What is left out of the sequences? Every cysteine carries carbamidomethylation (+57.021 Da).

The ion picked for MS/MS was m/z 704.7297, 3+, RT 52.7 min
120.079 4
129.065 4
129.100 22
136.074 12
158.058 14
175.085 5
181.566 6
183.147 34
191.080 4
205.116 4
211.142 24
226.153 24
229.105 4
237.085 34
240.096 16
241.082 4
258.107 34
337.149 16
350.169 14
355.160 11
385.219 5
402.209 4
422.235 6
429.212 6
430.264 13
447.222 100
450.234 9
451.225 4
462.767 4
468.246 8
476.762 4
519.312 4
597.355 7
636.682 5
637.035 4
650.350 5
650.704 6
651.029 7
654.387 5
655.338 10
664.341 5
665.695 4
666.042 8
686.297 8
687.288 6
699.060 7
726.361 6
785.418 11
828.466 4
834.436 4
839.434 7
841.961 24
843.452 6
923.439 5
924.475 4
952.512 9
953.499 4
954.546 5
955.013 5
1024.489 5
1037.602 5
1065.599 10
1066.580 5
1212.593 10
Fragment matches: {"841.96": "b14^2", "430.26": "y4", "355.16": "b6-NH3^2", "785.42": "b13^2", "1065.60": "b9", "952.51": "b8", "468.25": "b8-NH3^2", "597.36": "b10^2", "699.06": "prec-NH3^3", "839.43": "b7", "726.36": "b6", "1037.60": "a9", "954.55": "b16^2", "654.39": "b11^2", "476.76": "b8^2", "120.08": "Imm-F", "205.12": "y2"}
Peptide: (-17.03)-QDNTRKIIIKNFDIPKSV
P(correct): 0.99
Mods: cyclisation to pyroglutamate on the N-terminus
Elemental formula: C95H158N26O28
Calculated mass: 2111.1739 Da
Precursor error: -3.1 ppm
Bond coverage: 9 of 17
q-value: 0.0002
From protein: Prolactin-inducible protein (PIP, P12273)
Protein positions: 29-46

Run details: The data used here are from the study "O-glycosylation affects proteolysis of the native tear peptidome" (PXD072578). The biological material was derived from Homo sapiens. Endogenous (native) tear fluid peptides were profiled to characterise circulating O-glycopeptides and how O-glycan proximity affects proteolytic cleavage. Tear fluid from two individual donors and one pooled sample was analysed label-free without enzymatic digestion. Conditions of this sample: material: tear fluid; extract: endogenous peptides (10 kDa filtrate). Protease: none. Peptides were fragmented with HCD and the spectra were recorded on Orbitrap Eclipse.